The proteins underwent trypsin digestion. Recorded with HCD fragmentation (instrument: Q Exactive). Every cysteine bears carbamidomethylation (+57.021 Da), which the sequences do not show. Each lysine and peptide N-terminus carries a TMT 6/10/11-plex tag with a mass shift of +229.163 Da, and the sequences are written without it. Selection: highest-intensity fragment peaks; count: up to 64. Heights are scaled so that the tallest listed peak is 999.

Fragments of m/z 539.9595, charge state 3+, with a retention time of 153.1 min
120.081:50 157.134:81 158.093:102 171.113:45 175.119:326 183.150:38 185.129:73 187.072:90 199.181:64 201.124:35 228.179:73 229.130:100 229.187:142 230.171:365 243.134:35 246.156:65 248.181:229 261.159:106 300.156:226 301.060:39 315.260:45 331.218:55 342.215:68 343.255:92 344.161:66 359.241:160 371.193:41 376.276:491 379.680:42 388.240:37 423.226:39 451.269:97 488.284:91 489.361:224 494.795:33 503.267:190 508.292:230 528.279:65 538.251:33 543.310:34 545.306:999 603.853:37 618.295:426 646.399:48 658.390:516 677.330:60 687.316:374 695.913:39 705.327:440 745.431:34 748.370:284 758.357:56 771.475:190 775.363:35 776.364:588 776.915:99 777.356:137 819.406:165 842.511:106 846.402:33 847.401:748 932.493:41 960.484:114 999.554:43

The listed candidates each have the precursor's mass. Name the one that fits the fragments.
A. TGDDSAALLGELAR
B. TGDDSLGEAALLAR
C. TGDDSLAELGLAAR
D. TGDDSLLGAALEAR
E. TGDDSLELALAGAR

A fits best. Matched b and y ion counts: 16 for A, 8 for B, 7 for C, 8 for D and 7 for E.

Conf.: confident
Ions assigned:
175.119 → y1
246.156 → y2
359.241 → y3
488.284 → y4
545.306 → y5
658.390 → y6
771.475 → y7
842.511 → y8
331.218 → b1
388.240 → b2
503.267 → b3
618.295 → b4
705.327 → b5
776.364 → b6
847.401 → b7
960.484 → b8
158.093 → y1-NH3
229.130 → y2-NH3
342.215 → y3-NH3
528.279 → y5-NH3
687.316 → b5-H2O
758.357 → b6-H2O
677.330 → a5
748.370 → a6
819.406 → a7
932.493 → a8
157.134 → int(AL-CO)
171.113 → int(LG)
185.129 → int(AL)
187.072 → int(GE)
243.134 → int(EL)
300.156 → int(LGE)
371.193 → int(GELA)
230.171 → whole tag